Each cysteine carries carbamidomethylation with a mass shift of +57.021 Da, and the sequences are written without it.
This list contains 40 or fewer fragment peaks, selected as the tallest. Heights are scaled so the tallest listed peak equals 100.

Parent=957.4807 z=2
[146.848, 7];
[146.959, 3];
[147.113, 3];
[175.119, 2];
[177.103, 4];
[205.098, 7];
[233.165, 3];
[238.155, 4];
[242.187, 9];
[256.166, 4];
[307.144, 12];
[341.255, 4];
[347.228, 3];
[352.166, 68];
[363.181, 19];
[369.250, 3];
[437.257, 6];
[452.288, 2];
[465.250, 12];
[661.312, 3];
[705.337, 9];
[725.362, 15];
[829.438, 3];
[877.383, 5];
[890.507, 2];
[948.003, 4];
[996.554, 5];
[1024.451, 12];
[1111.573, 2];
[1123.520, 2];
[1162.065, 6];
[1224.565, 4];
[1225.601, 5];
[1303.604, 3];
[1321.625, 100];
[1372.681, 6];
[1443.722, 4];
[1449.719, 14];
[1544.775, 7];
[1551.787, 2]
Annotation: 175.119 -> y1; 177.103 -> a2; 205.098 -> b2; 242.187 -> internal IK; 352.166 -> b3; 363.181 -> y3; 437.257 -> a4; 465.250 -> b4; 661.312 -> y12^2+; 705.337 -> y6; 725.362 -> y13^2+; 877.383 -> y8; 890.507 -> b8; 1024.451 -> y9; 1123.520 -> y10; 1224.565 -> y11; 1303.604 -> y12-H2O; 1321.625 -> y12; 1449.719 -> y13; 1551.787 -> b14
Call: GFFIKPTVFGDVQDGMR [99%]
Mods: none | Formula: C88H132N22O24S | Calculated mass: 1912.9506 Da | Cleavages seen: 11 of 16 | Protein: Aldehyde dehydrogenase X, mitochondrial (Aldh1b1, Q9CZS1) | Species: Mus musculus | Order not fixed by the main ion series: G1-F2, G10-D11, V12-D14, G15-M16

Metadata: Sample source (organism): Mus musculus. Protease for the digest: trypsin. Fragmentation by HCD; spectra measured on Q Exactive.